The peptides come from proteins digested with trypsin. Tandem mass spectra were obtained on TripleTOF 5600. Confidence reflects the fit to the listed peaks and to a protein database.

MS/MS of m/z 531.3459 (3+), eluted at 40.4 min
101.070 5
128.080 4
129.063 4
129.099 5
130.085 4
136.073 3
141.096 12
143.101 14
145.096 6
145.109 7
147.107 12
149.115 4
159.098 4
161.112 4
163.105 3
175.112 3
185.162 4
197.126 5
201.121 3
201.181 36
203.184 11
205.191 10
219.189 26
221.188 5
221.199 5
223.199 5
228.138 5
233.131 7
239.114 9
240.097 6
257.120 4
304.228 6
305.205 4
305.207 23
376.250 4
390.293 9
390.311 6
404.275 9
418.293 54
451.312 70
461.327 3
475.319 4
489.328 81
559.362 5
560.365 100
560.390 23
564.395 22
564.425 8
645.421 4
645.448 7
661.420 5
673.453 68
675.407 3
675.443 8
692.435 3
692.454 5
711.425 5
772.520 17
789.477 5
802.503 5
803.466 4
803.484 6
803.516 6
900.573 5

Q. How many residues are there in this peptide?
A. The peptide has 9 residues.

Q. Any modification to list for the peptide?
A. Yes, record an iTRAQ 8-plex tag on the N-terminus and an iTRAQ 8-plex tag on K9.

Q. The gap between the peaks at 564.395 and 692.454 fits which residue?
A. The separation is 128.059, consistent with glutamine (Q) at residue mass 128.059.

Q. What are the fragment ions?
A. {"451.312": "y1", "564.395": "y2", "692.454": "y3", "418.293": "b1", "489.328": "b2", "560.365": "b3", "673.453": "b4", "772.520": "b5", "900.573": "b6", "802.503": "y4-H2O", "803.484": "y4-NH3", "390.293": "a1", "257.120": "internal QQ", "101.070": "immonium Q", "305.207": "intact tag"}

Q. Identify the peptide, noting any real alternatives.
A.
1. (itraq8)-IAALVQQIK(itraq8), probability 99%

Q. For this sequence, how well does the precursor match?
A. The computed m/z is 531.3500; the error is therefore -7.8 ppm.

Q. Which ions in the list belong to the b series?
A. b1, b2, b3, b4, b5 and b6.